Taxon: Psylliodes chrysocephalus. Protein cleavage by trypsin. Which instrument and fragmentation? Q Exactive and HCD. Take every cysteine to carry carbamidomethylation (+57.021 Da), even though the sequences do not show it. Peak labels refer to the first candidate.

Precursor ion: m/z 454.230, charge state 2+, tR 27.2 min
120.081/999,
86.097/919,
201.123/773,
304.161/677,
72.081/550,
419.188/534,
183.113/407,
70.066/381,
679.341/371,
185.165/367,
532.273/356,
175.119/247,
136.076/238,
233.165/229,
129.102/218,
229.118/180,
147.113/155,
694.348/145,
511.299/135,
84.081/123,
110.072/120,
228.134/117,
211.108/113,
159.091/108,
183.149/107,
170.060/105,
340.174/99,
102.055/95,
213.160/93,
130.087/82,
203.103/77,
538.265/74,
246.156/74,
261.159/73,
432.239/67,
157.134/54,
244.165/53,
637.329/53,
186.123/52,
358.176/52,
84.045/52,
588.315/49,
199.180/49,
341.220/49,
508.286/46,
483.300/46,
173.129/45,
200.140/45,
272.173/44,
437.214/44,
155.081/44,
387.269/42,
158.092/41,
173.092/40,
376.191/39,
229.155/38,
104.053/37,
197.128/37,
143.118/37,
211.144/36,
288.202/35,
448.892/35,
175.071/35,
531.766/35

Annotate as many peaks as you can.
- y1 +R, 175.119
- y2 +E, 304.161
- y3 +D, 419.188
- y4 +L, 532.273
- y5 +F, 679.341
- y5(2+), 340.174
- b2 +EV, 229.118
- b3 +F, 376.191
- y1-17, 158.092
- b2-18, 211.108
- b3-18, 358.176
- a1, 102.055
- a2, 201.123
- int FL-28, 233.165
- int FL, 261.159
- imm(V), 72.081
- imm(E-18), 84.045
- imm(L/I), 86.097
- imm(F), 120.081

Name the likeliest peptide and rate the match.
EVFLDER 98%